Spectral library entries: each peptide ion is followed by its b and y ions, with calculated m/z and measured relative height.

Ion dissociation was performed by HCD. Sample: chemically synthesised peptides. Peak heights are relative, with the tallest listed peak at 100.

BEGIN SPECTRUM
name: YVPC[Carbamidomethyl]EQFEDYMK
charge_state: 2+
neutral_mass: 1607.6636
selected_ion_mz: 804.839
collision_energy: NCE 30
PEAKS
147.113 : 8 "y1"
263.139 : 7 "b2"
278.153 : 7 "y2"
441.217 : 9 "y3"
556.244 : 3 "y4"
625.247 : 5 "y9++"
673.773 : 100 "y10++"
685.286 : 7 "y5"
832.355 : 9 "y6"
960.413 : 8 "y7"
1089.456 : 19 "y8"
1249.486 : 15 "y9"
1346.539 : 29 "y10"
END SPECTRUM

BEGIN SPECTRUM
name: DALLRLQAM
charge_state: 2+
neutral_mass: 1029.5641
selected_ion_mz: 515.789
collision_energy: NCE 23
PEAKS
150.058 : 63 "y1"
187.071 : 40 "b2"
221.095 : 74 "y2"
300.155 : 50 "b3"
349.154 : 7 "y3"
405.745 : 15 "b7++"
413.239 : 7 "b4"
422.757 : 45 "y7++"
441.264 : 39 "b8++"
462.238 : 6 "y4"
569.341 : 17 "b5"
618.339 : 43 "y5"
682.425 : 16 "b6"
731.423 : 93 "y6"
810.483 : 100 "b7"
844.507 : 40 "y7"
881.520 : 58 "b8"
END SPECTRUM

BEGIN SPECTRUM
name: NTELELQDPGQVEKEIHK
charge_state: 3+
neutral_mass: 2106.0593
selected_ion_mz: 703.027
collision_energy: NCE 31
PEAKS
147.113 : 17 "y1"
216.098 : 56 "b2"
284.172 : 18 "y2"
345.140 : 22 "b3"
582.822 : 100 "y10++"
640.336 : 17 "y11++"
760.907 : 45 "y13++"
825.428 : 33 "y14++"
881.970 : 24 "y15++"
946.492 : 22 "y16++"
1164.637 : 41 "y10"
END SPECTRUM

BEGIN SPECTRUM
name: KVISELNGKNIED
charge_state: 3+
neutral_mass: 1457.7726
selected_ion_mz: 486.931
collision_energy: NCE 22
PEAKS
134.045 : 100 "y1"
263.087 : 10 "y2"
341.255 : 12 "b3"
395.190 : 10 "y7++"
421.243 : 25 "b8++"
542.311 : 12 "b10++"
557.329 : 44 "b5"
598.854 : 47 "b11++"
663.375 : 68 "b12++"
670.413 : 16 "b6"
675.331 : 17 "y6"
789.374 : 18 "y7"
841.478 : 13 "b8"
END SPECTRUM

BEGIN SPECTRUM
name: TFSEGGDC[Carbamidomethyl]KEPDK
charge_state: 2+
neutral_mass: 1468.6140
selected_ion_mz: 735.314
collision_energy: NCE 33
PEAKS
147.113 : 22 "y1"
249.123 : 77 "b2"
262.140 : 15 "y2"
336.155 : 21 "b3"
359.193 : 85 "y3"
503.219 : 21 "y9++"
611.256 : 88 "y11++"
684.790 : 28 "y12++"
948.409 : 30 "y8"
1005.431 : 85 "y9"
1111.436 : 21 "b10"
1134.473 : 33 "y10"
1221.505 : 100 "y11"
END SPECTRUM

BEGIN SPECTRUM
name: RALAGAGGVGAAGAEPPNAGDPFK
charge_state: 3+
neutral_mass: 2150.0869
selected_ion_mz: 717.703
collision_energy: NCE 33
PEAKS
147.113 : 13 "y1"
294.181 : 3 "y2"
299.177 : 8 "b7++"
327.688 : 5 "b8++"
341.230 : 3 "b3"
377.222 : 19 "b9++"
391.234 : 31 "y3"
405.733 : 38 "b10++"
423.211 : 5 "y8++"
441.251 : 23 "b11++"
471.738 : 38 "y9++"
476.770 : 17 "b12++"
505.281 : 13 "b13++"
634.320 : 7 "y6"
654.368 : 42 "b8"
748.362 : 8 "y7"
749.370 : 4 "y16++"
753.437 : 18 "b9"
810.458 : 26 "b10"
845.415 : 20 "y8"
881.495 : 20 "b11"
942.468 : 100 "y9"
952.532 : 12 "b12"
1009.554 : 14 "b13"
1071.510 : 12 "y10"
1080.591 : 8 "b14"
1199.569 : 12 "y12"
1209.633 : 25 "b15"
END SPECTRUM

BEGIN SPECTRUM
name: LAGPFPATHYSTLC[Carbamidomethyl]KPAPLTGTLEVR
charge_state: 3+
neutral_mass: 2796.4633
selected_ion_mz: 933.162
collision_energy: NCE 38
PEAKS
175.119 : 24 "y1"
185.128 : 13 "b2"
242.150 : 10 "b3"
274.187 : 34 "y2"
339.203 : 3 "b4"
403.230 : 4 "y3"
486.271 : 4 "b5"
493.287 : 10 "y9++"
516.314 : 4 "y4"
577.332 : 2 "y11++"
583.324 : 4 "b6"
617.362 : 3 "y5"
674.383 : 16 "y6"
775.431 : 33 "y7"
871.440 : 11 "b16++"
871.977 : 2 "y16++"
888.515 : 14 "y8"
892.468 : 4 "b9"
985.568 : 70 "y9"
1022.038 : 2 "y18++"
1055.531 : 4 "b10"
1056.605 : 17 "y10"
1072.562 : 3 "y19++"
1142.563 : 3 "b11"
1153.658 : 100 "y11"
1156.607 : 5 "y21++"
1243.611 : 3 "b12"
1281.753 : 10 "y12"
1356.695 : 3 "b13"
1441.783 : 8 "y13"
1554.867 : 2 "y14"
1742.947 : 5 "y16"
END SPECTRUM